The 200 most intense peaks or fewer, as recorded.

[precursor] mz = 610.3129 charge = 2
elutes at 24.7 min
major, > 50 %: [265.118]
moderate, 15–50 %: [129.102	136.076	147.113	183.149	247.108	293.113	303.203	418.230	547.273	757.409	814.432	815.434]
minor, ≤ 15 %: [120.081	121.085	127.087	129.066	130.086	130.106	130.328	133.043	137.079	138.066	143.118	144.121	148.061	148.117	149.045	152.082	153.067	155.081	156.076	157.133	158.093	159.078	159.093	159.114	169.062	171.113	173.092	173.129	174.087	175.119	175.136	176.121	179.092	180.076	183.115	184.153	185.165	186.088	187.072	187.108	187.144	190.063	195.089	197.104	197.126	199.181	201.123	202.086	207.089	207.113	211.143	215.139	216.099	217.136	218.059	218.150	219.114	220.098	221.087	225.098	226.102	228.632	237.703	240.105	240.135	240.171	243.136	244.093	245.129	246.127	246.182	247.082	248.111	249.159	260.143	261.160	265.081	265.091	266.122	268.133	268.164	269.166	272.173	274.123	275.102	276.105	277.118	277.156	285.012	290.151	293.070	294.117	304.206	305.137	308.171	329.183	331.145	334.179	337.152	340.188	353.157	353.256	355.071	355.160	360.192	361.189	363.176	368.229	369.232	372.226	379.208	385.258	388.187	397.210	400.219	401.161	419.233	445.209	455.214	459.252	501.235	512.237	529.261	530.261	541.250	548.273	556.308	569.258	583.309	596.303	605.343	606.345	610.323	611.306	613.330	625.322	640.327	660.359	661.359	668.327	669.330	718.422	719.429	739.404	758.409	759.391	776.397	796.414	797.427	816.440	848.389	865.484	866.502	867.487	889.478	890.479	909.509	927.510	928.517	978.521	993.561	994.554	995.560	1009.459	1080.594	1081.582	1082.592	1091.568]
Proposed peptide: EYIGPIEN(deam)GVK (high, 99%)
Modifications: deamidation on N8
Theoretical neutral mass: 1218.6132 Da
Mass error: -1.6 ppm
Share of listed intensity explained: 66%
Bonds covered: 9 of 10
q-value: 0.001
Neutral mass: 1218.611 Da
Order not fixed by the main ion series: E1-Y2
Labelled peaks: 265.12 -> a2, 814.43 -> y8, 293.11 -> b2, 136.08 -> imm. Y, 418.23 -> y4, 303.20 -> y3, 547.27 -> y5, 815.43 -> y8 13C, 129.10 -> y1-H2O, 147.11 -> y1, 757.41 -> y7, 183.15 -> int(PI-CO), 275.10 -> b2-H2O, 155.08 -> int(GP), 127.09 -> int(GP-CO), 143.12 -> int(IG-CO), 266.12 -> a2 13C, 927.51 -> y9, 130.09 -> y1-NH3, 660.36 -> y6, 758.41 -> y7 13C, 529.26 -> y5-H2O, 249.16 -> int(YI-CO), 419.23 -> y4 13C, 796.41 -> y8-H2O, 171.11 -> int(IG), 928.52 -> y9 13C, 268.16 -> int(IGP), 548.27 -> y5 13C, 294.12 -> b2 13C, 211.14 -> int(PI), 739.40 -> y7-H2O, 816.44 -> y8 13C2, 246.18 -> y2, 512.24 -> int(PIEN(deam)G), 400.22 -> y4-H2O, 340.19 -> int(PIE), 397.21 -> int(GPIE), 388.19 -> b3-H2O, 455.21 -> int(PIEN(deam)), 661.36 -> y6 13C, 611.31 -> int(PIEN(deam)GV), 137.08 -> imm. Y 13C, 445.21 -> b4-H2O, 304.21 -> y3 13C, 276.11 -> b2-H2O 13C, 909.51 -> y9-H2O, 277.16 -> int(YI), 148.12 -> y1 13C, 334.18 -> int(YIG), 215.14 -> int(IE-CO), 530.26 -> y5-H2O 13C, 130.11 -> y1-H2O 13C, 144.12 -> int(IG-CO) 13C, 184.15 -> int(PI-CO) 13C, 243.14 -> int(IE), 379.21 -> y7++, 269.17 -> int(IGP) 13C

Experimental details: The digesting enzyme was trypsin. Mass spectrometer Q Exactive HF, fragmentation HCD.